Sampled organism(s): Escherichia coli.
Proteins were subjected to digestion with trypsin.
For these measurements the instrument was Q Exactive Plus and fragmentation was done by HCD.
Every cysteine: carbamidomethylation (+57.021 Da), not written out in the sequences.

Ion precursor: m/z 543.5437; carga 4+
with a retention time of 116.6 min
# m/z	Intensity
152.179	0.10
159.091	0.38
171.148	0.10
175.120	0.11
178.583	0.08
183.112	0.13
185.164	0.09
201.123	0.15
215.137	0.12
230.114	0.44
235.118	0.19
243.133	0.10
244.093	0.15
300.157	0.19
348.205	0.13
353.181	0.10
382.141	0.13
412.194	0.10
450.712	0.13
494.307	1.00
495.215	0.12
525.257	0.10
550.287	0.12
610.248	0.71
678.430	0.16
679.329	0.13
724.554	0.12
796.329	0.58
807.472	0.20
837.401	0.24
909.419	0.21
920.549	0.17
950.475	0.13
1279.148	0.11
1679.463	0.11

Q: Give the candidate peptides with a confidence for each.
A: DHELDWLLTQLEAIPHIK (very strong, 99%)

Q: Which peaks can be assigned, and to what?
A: immonium W (159.091), LT internal (215.137), TQ internal (230.114), PH internal (235.118), EL internal (243.133), IPH internal (348.205), b3 (382.141), y4 (494.307), b4 (495.215), b5 (610.248), y6 (678.430), b6 (796.329), y7 (807.472), b7 (909.419), y8 (920.549)
Likely interfering peptide: VNPGSIILSAEMMLR/3 at m/z 544.29, with y1 (175.120), y4 (550.287), y5 (679.329), y7 (837.401), y8 (950.475)